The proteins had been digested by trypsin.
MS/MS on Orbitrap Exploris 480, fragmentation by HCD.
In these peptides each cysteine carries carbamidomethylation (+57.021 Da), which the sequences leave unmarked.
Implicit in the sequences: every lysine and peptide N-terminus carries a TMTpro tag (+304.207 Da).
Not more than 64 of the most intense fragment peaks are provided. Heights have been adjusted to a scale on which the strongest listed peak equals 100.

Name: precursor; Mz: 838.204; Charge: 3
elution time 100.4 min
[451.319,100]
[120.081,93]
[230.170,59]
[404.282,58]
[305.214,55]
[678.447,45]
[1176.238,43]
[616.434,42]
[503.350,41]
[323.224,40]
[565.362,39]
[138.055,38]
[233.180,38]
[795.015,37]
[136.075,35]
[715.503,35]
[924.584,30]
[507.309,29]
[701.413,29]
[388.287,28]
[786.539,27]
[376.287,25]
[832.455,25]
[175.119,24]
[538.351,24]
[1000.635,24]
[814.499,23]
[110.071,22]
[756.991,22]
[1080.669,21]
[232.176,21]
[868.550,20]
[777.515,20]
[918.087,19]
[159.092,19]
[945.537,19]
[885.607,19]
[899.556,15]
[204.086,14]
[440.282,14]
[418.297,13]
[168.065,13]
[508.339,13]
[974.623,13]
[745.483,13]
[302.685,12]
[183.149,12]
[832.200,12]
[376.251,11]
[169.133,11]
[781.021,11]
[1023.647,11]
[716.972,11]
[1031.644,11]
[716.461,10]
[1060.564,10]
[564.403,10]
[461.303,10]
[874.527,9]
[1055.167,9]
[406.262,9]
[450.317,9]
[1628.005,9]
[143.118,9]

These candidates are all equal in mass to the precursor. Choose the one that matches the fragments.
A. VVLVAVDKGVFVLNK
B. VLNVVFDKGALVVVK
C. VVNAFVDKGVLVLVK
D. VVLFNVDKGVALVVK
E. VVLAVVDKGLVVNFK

Best fit: A
Tally of matched b and y ions: 26 for A, 4 for B, 5 for C, 6 for D and 16 for E.

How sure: 99%
Peak annotations:
mz,ion
120.081,imm F
305.214,intact tag
376.287,a1
404.282,b1
451.319,y1
503.350,b2
565.362,y2
616.434,b3
678.447,y3
715.503,b4
716.972,b8(2+)
745.483,b9(2+)
756.991,y8(2+)
777.515,y4
786.539,b5
795.015,b10(2+)
814.499,y9(2+)
832.200,p-H2O(3+)
868.550,b11(2+)
885.607,b6
899.556,y11(2+)
918.087,b12(2+)
924.584,y5
974.623,b13(2+)
1000.635,b7
1023.647,y6
1031.644,b14(2+)
1055.167,y14(2+)
1080.669,y7
1628.005,y9